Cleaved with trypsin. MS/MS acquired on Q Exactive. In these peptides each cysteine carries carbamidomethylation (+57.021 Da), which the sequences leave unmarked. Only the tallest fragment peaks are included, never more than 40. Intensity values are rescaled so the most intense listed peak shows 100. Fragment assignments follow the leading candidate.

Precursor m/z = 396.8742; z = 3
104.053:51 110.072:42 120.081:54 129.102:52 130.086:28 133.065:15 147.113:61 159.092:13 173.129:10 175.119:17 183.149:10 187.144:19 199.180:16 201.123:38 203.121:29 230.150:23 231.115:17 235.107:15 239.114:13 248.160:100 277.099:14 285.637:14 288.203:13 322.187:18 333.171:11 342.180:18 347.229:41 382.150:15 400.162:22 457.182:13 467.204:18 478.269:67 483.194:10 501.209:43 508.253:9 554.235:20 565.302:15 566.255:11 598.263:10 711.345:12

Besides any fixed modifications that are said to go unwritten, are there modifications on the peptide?
No, none.

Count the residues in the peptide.
The peptide has 10 residues.

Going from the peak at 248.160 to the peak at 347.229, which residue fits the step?
Gap 99.069: valine (V), residue mass 99.068.

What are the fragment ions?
{"248.160": "y2+", "478.269": "y4+", "147.113": "y1+", "120.081": "imm(F)", "129.102": "y1-H2O+", "104.053": "imm(M)", "501.209": "b4+", "110.072": "imm(H)", "347.229": "y3+", "201.123": "VT internal", "203.121": "MV-CO internal", "130.086": "y1-NH3+", "230.150": "y2-H2O+", "400.162": "b3+", "231.115": "MV internal", "235.107": "a2+", "382.150": "b3-H2O+", "239.114": "HT internal", "711.345": "b6+", "173.129": "VT-CO internal", "598.263": "b5+", "483.194": "b4-H2O+"}

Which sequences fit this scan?
DFHTPIMVTK
Certainty: 99%

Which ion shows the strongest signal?
The peak at m/z 248.160 is assigned to y2+, which represents the last 2 residues (TK), charge 1+.